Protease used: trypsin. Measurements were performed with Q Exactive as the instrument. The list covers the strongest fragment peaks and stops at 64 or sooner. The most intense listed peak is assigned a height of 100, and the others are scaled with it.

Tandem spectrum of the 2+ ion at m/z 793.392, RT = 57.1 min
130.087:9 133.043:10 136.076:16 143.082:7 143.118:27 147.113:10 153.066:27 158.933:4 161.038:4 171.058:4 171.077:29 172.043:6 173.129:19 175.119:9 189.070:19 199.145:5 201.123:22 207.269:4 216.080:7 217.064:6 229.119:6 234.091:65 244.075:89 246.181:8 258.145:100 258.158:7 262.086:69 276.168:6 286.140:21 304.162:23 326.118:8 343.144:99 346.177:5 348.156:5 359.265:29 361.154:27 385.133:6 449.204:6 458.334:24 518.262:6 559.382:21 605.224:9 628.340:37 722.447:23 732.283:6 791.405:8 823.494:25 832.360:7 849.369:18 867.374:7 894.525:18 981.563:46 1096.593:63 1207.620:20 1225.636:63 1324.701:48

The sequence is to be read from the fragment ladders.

Neutral precursor mass: 1584.769 Da, from m/z 793.392 at charge 2+.

y series from the C-terminal end, starting value H2O + H+ (19.018):
y1 147.113: +128.095 = K
y2 246.181: +99.068 = V
y3 359.265: +113.084 = L/I
y4 458.334: +99.069 = V
y5 559.382: +101.048 = T
y6 722.447: +163.065 = Y
y7 823.494: +101.047 = T
y8 894.525: +71.031 = A
y9 981.563: +87.038 = S
y10 1096.593: +115.030 = D
y11 1225.636: +129.043 = E
y12 1324.701: +99.065 = V
Delta (MH+ - last y): 261.08 = a gap consistent with C(+57.02) + T, or M(+15.99) + N

b series | from N-terminus | start H+ (1.007):
b2 262.086: +261.079 = a gap consistent with C(+57.02) + T, or M(+15.99) + N
b3 361.154: +99.068 = V
b5 605.224: +244.070 = a gap consistent with D + E, or M(+15.99) + P

These singly charged ions give only part of the sequence: (261.079 Da)VEDSATYTVLVK. I and L are not distinguished.

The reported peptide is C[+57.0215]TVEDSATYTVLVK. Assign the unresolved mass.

The gap of 261.079 is C[+57.0215]T, calculated 261.078.
Peptide mass: 1584.771 Da (calculated).

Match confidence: very strong
What each peak is: 130.087 (y1-NH3); 133.043 (a1); 136.076 (imm Y); 147.113 (y1); 173.129 (int TV-CO); 201.123 (int TV); 229.119 (int VE); 234.091 (a2); 244.075 (b2-H2O); 246.181 (y2); 262.086 (b2); 343.144 (b3-H2O); 359.265 (y3); 361.154 (b3); 458.334 (y4); 559.382 (y5); 605.224 (b5); 722.447 (y6); 823.494 (y7); 894.525 (y8); 981.563 (y9); 1096.593 (y10); 1207.620 (y11-H2O); 1225.636 (y11); 1324.701 (y12)